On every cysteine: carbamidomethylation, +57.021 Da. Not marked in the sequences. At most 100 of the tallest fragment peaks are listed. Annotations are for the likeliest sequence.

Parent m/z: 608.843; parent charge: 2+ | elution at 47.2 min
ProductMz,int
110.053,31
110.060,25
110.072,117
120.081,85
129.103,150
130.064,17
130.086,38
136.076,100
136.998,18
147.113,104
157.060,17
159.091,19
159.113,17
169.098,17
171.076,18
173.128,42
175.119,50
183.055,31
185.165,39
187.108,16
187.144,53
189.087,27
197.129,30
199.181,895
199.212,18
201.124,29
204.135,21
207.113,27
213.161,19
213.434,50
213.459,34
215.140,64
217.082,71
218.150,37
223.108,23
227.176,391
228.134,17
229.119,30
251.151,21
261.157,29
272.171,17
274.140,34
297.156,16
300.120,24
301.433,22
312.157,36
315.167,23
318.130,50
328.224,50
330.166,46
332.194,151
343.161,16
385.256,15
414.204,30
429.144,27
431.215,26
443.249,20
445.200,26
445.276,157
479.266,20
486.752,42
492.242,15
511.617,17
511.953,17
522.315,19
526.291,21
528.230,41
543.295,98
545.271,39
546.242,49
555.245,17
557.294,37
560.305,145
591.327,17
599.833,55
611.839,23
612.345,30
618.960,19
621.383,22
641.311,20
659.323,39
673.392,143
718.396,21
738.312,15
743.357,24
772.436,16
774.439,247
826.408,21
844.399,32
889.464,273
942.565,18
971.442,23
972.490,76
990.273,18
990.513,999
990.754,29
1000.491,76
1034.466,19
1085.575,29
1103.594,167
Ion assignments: 147.11 = y1 +K | 218.15 = y2 +A | 332.19 = y3 +N | 445.28 = y4 +L | 560.31 = y5 +D | 673.39 = y6 +L | 774.44 = y7 +T | 889.46 = y8 +D | 990.51 = y9 +T | 1103.59 = y10 +L | 227.18 = b2 +IL | 328.22 = b3 +T | 443.25 = b4 +D | 129.10 = y1-H2O | 130.09 = y1-NH3 | 201.12 = y2-NH3 | 315.17 = y3-NH3 | 486.75 = y9-H2O²⁺ | 543.30 = y10-H2O²⁺ | 526.29 = b5-H2O | 199.18 = a2 | 599.83 = p-H2O²⁺ | 187.14 = internal LT-CO | 189.09 = internal TD-CO | 197.13 = internal LT-H2O | 215.14 = internal LT | 217.08 = internal TD | 228.13 = internal LN | 229.12 = internal LD | 300.12 = internal TDT-H2O | 312.16 = internal LTD-H2O | 318.13 = internal TDT | 330.17 = internal LTD | 343.16 = internal DLN | 431.22 = internal LTDT
Likeliest peptide: ILTDTLDLNAK 99%
PTMs: none
Chemical formula: C53H93N13O19
Share of listed intensity explained: 71%
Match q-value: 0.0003
Protein: Meprin A subunit (mep1a.2, B3DKP9)
Protein positions: 77-87
Protein's organism: Danio rerio
Observed mass: 1215.671 Da
Specificity: one end was not made by the enzyme
Residues the ladder does not order: none

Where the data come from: The sample material stems from Danio rerio. Proteolysis was carried out with trypsin. Note that the data were acquired on Q Exactive HF with HCD fragmentation.